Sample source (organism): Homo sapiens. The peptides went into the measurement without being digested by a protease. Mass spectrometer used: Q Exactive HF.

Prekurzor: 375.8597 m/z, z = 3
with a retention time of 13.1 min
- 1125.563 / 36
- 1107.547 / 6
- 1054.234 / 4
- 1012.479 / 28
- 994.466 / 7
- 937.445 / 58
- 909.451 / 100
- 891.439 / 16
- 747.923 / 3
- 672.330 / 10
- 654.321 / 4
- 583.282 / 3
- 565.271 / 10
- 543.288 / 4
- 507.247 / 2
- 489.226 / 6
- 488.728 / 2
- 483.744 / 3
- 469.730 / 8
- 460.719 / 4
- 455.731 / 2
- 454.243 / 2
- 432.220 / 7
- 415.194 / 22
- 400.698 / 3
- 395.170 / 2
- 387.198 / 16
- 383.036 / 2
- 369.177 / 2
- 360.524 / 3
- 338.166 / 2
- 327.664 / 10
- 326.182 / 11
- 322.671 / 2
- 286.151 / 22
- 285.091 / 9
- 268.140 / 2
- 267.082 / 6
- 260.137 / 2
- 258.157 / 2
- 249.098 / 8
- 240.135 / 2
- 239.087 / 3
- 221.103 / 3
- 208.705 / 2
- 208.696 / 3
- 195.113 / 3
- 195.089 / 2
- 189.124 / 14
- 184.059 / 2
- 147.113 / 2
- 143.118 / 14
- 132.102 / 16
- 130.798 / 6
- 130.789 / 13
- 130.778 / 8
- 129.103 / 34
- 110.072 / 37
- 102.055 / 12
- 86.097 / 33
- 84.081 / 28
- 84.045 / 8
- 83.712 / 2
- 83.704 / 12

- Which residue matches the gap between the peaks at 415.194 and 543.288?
  The step is 128.094; lysine (K) has residue mass 128.095 and matches it.

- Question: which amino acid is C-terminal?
  Leucine or isoleucine (L/I)

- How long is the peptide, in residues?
  Its length is 9 residues.

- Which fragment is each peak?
  132.102 is y1; 189.124 is y2; 326.182 is y3; 454.243 is y4; 583.282 is y5; 286.151 is b2; 415.194 is b3; 543.288 is b4; 672.330 is b5; 400.698 is b6++; 937.445 is b7; 994.466 is b8; 565.271 is y5-H2O; 268.140 is b2-H2O; 654.321 is b5-H2O; 327.664 is b5-H2O++; 488.728 is b8-H2O++; 489.226 is b8-NH3++; 258.157 is a2; 387.198 is a3; 909.451 is a7; 1125.563 is prec; 195.089 is internal HG; 395.170 is internal EQH; 84.045 is Imm-E-H2O; 84.081 is Imm-K-NH3; 86.097 is Imm-L/I; 102.055 is Imm-E; 110.072 is Imm-H

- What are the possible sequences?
  REEKEQHGL (0.99)